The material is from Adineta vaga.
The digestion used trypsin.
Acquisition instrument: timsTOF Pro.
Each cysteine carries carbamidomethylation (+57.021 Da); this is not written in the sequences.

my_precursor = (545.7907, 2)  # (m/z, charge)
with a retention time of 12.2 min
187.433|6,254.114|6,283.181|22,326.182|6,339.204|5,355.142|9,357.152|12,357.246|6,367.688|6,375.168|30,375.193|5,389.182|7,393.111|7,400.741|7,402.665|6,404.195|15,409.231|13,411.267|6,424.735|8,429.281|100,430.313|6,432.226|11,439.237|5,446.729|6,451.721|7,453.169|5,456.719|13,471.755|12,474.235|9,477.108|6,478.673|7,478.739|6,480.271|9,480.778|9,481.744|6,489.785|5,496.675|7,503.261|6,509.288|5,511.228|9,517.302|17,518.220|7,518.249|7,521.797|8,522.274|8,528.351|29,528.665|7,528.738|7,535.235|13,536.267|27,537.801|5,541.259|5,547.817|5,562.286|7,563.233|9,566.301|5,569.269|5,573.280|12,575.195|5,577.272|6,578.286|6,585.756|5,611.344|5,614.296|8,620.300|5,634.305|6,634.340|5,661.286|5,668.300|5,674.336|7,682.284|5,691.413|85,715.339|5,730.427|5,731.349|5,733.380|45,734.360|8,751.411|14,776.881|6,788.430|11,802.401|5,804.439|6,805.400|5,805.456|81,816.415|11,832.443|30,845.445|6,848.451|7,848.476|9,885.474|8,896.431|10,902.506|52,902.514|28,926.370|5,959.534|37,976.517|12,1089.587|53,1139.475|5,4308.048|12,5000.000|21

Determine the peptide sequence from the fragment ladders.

Precursor neutral mass is 1089.567 Da (m/z 545.7907, charge state 2+).

y-ion series, C-terminus onward, starting at 19.018 (water plus a proton):
y? 429.281: +410.263 = an unread stretch
y? 528.351: +99.070 = V
y? 691.413: +163.062 = Y
y? 805.456: +114.043 = N
y? 902.506: +97.050 = P
y? 959.534: +57.028 = G
The last y ion falls 131.04 short of MH+, which corresponds to M

Result: MGPNYV[410.263], incomplete where a mass is shown.

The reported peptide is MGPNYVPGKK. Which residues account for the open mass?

PGKK accounts for the 410.263 gap (calc. 410.264).
The peptide's calculated mass is 1089.564 Da.

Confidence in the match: confident
Peak labels:
429.281 → y4
691.413 → y6
805.456 → y7
902.506 → y8
959.534 → y9
375.168 → PNY internal
528.351 → y5
535.235 → a5
471.755 → y9-NH3^2
788.430 → y7-NH3
480.271 → y9^2
474.235 → PNYV internal
563.233 → b5
885.474 → y8-NH3